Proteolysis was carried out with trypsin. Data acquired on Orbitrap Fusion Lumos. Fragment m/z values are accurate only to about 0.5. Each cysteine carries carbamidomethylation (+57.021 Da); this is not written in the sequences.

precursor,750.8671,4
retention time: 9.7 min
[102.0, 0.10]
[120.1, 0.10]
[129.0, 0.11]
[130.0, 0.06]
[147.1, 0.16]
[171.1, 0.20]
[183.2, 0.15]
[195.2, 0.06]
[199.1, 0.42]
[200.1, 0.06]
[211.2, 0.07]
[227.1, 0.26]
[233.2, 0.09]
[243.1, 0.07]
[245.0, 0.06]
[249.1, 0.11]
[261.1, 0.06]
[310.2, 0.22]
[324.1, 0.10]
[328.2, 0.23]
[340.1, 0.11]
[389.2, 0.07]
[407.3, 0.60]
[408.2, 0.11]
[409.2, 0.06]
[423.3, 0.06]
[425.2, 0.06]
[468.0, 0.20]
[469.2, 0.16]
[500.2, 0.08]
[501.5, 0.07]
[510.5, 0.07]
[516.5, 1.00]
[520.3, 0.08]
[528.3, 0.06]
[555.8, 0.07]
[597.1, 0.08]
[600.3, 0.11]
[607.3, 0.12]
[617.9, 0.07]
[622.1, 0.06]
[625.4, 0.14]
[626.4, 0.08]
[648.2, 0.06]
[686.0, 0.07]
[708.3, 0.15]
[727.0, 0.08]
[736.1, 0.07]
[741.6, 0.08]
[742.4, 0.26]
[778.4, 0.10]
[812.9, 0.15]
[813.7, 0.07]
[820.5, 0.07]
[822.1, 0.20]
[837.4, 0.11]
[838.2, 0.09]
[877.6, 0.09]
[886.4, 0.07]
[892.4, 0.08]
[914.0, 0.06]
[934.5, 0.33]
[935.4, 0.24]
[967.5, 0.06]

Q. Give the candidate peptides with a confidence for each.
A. TPEPLEEFPKREDQEGSPPETSLPYK
Match confidence: near certain

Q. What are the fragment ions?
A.
m/z 147.1: y1+
m/z 310.2: y2+
m/z 407.3: y3+
m/z 520.3: y4+
m/z 607.3: y5+
m/z 708.3: y6+
m/z 837.4: y7+
m/z 934.5: y8+
m/z 468.0: y8++
m/z 516.5: y9++
m/z 199.1: b2+
m/z 328.2: b3+
m/z 425.2: b4+
m/z 129.0: y1-H2O+
m/z 389.2: y3-H2O+
m/z 171.1: a2+
m/z 120.1: Imm-F
m/z 408.2: y3+ iso1
m/z 935.4: y8+ iso1

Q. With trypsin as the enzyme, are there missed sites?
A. 2: after K10 and R11.

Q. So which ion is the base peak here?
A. Peak at m/z 516.5, assigned y9++: the last 9 residues (PPETSLPYK), charge 2+.

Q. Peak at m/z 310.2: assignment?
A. The peak at m/z 310.2 is assigned to y2+, which represents the last 2 residues (YK), charge 1+.